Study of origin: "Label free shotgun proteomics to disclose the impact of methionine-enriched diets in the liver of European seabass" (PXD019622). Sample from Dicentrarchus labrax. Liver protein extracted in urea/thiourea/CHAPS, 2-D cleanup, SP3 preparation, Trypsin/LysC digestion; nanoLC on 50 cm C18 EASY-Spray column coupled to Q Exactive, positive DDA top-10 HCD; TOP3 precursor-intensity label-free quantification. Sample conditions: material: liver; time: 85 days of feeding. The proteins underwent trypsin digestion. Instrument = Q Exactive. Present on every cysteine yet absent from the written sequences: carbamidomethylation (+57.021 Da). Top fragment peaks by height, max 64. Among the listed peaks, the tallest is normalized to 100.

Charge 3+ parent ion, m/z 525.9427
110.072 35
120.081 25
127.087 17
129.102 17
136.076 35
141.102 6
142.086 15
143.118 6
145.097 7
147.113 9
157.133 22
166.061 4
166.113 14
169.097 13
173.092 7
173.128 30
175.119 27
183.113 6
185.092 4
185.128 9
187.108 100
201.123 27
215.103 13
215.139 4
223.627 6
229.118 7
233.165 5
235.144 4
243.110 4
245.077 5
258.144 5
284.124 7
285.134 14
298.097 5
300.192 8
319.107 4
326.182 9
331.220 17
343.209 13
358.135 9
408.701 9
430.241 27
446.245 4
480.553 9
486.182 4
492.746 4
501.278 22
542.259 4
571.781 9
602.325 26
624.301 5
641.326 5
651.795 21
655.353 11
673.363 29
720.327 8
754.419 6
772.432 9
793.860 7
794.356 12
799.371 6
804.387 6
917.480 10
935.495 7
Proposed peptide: ALDNQVYVATASPAR (99%)
Modifications: none | Elemental formula: C68H110N20O23 | Precursor mass error: +0.6 ppm | Matched intensity: 35% | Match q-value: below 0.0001 | Neutral mass: 1574.806 Da
Marked peaks: 136.076 [Y immonium]; 157.133 [a2]; 175.119 [y1]; 185.128 [b2]; 326.182 [y3-NH3]; 343.209 [y3]; 358.135 [int(DNQ)]; 430.241 [y4]; 501.278 [y5]; 542.259 [b5]; 602.325 [y6]; 624.301 [b6-NH3]; 641.326 [b6]; 655.353 [y7-H2O]; 673.363 [y7]; 754.419 [y8-H2O]; 772.432 [y8]; 804.387 [b7]; 917.480 [y9-H2O]; 935.495 [y9]